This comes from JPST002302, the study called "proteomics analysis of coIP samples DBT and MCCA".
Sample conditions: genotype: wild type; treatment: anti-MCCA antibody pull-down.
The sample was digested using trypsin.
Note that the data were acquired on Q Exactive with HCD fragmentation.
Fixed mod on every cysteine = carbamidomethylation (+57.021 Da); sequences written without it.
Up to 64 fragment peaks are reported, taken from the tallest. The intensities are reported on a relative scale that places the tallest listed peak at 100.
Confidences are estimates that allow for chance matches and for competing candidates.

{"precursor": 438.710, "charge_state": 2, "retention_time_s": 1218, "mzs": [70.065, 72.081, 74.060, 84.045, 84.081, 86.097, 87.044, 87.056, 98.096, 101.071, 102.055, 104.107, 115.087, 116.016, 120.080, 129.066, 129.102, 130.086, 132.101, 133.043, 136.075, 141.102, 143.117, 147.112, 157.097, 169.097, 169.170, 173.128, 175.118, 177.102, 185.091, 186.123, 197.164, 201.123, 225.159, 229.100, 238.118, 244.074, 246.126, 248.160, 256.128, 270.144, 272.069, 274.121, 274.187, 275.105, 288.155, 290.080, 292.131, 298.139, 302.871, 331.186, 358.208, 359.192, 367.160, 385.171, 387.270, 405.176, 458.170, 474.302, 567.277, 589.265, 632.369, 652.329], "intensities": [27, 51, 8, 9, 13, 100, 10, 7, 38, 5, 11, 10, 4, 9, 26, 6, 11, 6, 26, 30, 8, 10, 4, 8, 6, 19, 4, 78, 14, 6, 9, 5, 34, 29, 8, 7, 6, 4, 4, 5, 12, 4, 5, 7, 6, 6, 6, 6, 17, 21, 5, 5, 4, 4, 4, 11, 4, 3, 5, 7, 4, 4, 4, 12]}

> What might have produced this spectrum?
1) SLSPAECL	0.95

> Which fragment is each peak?
70.065 [imm. P], 84.045 [imm. E-18], 86.097 [imm. L/I], 102.055 [imm. E], 132.101 [y1], 133.043 [imm. C(cam)], 173.128 [a2], 201.123 [b2], 238.118 [int SPA-18], 256.128 [int SPA], 270.144 [b3-18], 274.121 [y2-18], 288.155 [b3], 292.131 [y2], 298.139 [int PAE], 385.171 [int SPAE], 458.170 [int PAEC], 567.277 [b6-18], 589.265 [y5]